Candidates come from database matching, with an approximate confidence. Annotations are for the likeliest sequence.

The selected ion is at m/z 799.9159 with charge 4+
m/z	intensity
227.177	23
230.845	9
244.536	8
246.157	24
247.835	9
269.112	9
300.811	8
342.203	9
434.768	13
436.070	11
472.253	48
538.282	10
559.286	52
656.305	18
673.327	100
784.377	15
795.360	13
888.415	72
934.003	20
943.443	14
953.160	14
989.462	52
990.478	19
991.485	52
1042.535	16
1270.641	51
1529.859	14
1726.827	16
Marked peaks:
246.157 → y2 +AR
472.253 → y4 +PE
559.286 → y5 +S
673.327 → y6 +N
888.415 → y8 +SQ
989.462 → y9 +T
1270.641 → y12 +PAI
227.177 → b2 +LL
342.203 → b3 +D
656.305 → y6-NH3
Candidate peptides:
1) LLDGPSTEKDLDEKKKEPAITSQNSPEAR	90%
Mods: none | Error: +2.7 ppm | Explained intensity: 62% | Bond coverage: 9 of 28 | Source protein: Transcription elongation factor A protein 1 (TCEA1, P23193)

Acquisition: Taxon: Homo sapiens. Recorded for this sample: material: cultured colon cancer cells; method: Q Exactive LC-MS/MS. The protease here was trypsin. Fragmentation was done with HCD.